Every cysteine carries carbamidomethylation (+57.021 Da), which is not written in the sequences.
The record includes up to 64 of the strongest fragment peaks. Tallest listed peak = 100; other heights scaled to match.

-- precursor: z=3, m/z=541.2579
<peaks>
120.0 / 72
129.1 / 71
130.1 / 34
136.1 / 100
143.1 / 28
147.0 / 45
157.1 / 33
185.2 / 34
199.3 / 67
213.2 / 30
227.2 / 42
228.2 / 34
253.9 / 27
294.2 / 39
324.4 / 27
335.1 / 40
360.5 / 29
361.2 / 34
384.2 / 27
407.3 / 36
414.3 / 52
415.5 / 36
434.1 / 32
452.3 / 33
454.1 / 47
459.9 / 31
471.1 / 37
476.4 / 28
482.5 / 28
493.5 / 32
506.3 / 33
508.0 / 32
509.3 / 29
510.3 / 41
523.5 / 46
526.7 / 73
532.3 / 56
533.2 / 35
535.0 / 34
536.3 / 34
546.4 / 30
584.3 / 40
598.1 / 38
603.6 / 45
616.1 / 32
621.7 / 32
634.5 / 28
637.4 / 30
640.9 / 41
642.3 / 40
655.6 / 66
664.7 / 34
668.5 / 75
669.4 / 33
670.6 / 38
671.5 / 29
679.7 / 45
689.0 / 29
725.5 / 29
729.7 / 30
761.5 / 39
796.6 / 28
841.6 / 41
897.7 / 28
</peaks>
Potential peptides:
1. YCQVTEDGYVIFK | almost certain, 99%
Modifications: only the fixed ones
Molecular formula: C74H108N16O23S
Theoretical neutral mass: 1620.7494 Da
Precursor error: +1.5 ppm
Intensity explained: 21%
Cleavages seen: 7 of 12
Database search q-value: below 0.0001
Taxon: Toxoplasma gondii
Neutral mass: 1620.752 Da
Order not fixed by the main ion series: Y1-Q3, T5-E6, D7-Y9
Peak identities: 120.0 [immonium F]; 136.1 [immonium Y]; 147.0 [y1]; 253.9 [y4++]; 294.2 [y2]; 407.3 [y3]; 452.3 [b3]; 506.3 [y4]; 536.3 [y9++]; 664.7 [b11++]; 729.7 [b12-H2O++ or y12++]; 841.6 [y7]

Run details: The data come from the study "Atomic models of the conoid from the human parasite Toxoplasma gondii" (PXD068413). Sample origin: Toxoplasma gondii. enzyme=trypsin. Instrument for these spectra: Orbitrap Eclipse. Fragment m/z values are accurate only to about 0.5.